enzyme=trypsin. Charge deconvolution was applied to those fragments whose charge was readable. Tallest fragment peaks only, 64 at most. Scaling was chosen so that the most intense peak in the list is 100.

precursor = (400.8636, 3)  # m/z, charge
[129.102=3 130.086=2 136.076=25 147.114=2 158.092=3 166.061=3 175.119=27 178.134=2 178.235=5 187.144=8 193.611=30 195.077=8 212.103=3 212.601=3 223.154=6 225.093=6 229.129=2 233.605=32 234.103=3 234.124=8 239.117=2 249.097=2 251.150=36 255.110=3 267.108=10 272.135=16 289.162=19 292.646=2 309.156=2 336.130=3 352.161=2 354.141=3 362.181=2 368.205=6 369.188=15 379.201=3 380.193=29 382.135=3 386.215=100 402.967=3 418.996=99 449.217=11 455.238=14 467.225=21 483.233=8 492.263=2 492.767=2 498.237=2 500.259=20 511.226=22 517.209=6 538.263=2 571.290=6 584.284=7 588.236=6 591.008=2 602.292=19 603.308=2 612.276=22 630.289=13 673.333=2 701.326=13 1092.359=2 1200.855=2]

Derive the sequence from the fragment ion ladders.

The precursor sits at m/z 400.8636 with charge 3+, so the neutral mass is 1199.569 Da.

y series, C-terminal residue first, counted from water plus a proton (19.018):
y1 175.119: +156.101 = R
y2 289.162: +114.043 = N
y3 386.215: +97.053 = P
y4 500.259: +114.044 = N
y5 571.290: +71.031 = A
Intact peptide (MH+) less the final y ion: 629.29 = an unresolved gap

Starting from a proton (1.007), the b series reads from the N-terminus:
b2 251.150: +250.143 = a gap that could be H + L/I
b3 380.193: +129.043 = E
b4 467.225: +87.032 = S
b5 630.289: +163.064 = Y
b6 701.326: +71.037 = A

What the steps support is [250.143 Da]ESYANPNR; they leave the rest open.

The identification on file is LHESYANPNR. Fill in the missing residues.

- LH: calculated 250.143, observed 250.143
Total: 1199.568 Da calculated, 1199.569 Da from the precursor.

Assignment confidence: very strong
Peak identities:
ion	m/z
y1+	175.119
y2+	289.162
y3+	386.215
y3++	193.611
y4+	500.259
y5+	571.290
b2+	251.150
b3+	380.193
b4+	467.225
b5+	630.289
b6+	701.326
y1-NH3+	158.092
y2-NH3+	272.135
y3-H2O+	368.205
y3-NH3+	369.188
y4-NH3+	483.233
b3-H2O+	362.181
b4-H2O+	449.217
b5-H2O+	612.276
a2+	223.154
a5+	602.292
a6+	673.333
int. NP	212.103
int. HE-CO	239.117
int. HE-H2O	249.097
int. HE	267.108
int. HES-H2O	336.130
int. HES	354.141
Y immonium	136.076